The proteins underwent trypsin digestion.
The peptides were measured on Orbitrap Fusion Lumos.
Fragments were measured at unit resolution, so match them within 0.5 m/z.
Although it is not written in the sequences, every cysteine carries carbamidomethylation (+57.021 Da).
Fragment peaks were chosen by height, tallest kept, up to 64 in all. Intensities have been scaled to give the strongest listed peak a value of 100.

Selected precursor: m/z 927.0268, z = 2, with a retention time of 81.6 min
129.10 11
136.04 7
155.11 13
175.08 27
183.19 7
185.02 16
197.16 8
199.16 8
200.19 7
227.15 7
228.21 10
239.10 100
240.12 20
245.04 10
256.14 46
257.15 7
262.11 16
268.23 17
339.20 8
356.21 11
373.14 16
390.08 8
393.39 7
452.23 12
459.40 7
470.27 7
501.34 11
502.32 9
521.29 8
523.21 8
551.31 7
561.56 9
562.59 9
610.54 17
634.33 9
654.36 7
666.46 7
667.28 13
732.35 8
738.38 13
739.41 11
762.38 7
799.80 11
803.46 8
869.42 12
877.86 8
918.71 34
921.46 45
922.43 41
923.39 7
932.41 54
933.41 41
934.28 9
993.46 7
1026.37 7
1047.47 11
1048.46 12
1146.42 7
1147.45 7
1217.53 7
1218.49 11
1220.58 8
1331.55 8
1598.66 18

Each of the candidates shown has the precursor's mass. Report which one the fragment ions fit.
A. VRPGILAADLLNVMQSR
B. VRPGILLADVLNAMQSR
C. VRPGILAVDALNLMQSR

Answer C: VRPGILAVDALNLMQSR. Count of matched b and y ions: 12 for A, 14 for B and 17 for C.

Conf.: confident
Peak labels: 175.08 is y1 | 262.11 is y2 | 390.08 is y3 | 521.29 is y4 | 634.33 is y5 | 932.41 is y8 | 1047.47 is y9 | 1146.42 is y10 | 1217.53 is y11 | 256.14 is b2 | 523.21 is b5 | 921.46 is b9 | 610.54 is b12^2 | 732.35 is b14^2 | 245.04 is y2-17 | 373.14 is y3-17 | 239.10 is b2-17 | 393.39 is b4-17 | 228.21 is a2 | 933.41 is y8 M+1 | 1147.45 is y10 M+1